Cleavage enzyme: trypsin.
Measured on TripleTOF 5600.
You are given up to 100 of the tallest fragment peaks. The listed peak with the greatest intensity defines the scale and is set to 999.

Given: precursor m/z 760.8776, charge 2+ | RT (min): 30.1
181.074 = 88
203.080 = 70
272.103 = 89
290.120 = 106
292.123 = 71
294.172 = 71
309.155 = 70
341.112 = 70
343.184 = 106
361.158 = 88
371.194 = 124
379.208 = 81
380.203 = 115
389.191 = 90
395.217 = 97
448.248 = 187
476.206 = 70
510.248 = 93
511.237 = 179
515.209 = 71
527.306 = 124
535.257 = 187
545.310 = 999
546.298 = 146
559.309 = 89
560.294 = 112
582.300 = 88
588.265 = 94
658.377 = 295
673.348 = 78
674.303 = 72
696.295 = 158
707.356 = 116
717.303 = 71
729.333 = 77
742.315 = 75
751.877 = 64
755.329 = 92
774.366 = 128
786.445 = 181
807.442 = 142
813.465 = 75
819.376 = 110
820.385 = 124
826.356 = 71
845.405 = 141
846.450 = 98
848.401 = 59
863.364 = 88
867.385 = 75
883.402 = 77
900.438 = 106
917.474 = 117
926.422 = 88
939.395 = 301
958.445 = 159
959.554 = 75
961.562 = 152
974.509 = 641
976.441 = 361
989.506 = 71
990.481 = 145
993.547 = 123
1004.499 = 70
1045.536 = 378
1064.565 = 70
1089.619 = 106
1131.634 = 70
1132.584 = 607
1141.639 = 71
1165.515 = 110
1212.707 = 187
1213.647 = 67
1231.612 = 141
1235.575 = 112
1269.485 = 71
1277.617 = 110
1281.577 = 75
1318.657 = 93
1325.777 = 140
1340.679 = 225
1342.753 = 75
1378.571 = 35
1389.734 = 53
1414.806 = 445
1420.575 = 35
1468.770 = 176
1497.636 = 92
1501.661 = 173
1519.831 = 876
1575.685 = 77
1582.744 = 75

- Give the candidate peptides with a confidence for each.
  MASVSAGMQLPPGFK (confidence 0.99)

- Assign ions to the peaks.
  545.310	y5
974.509	y9
1132.584	y11
1045.536	y10
976.441	b10
658.377	y6
448.248	y4
786.445	y7
958.445	b10-H2O
1231.612	y12
917.474	y8
290.120	b3
900.438	y8-NH3
1318.657	y13
389.191	b4
272.103	b3-H2O
863.364	b9
294.172	y2
717.303	b8-H2O
203.080	b2
476.206	b5
1213.647	y12-H2O
751.877	precursor-H2O^2
1389.734	y14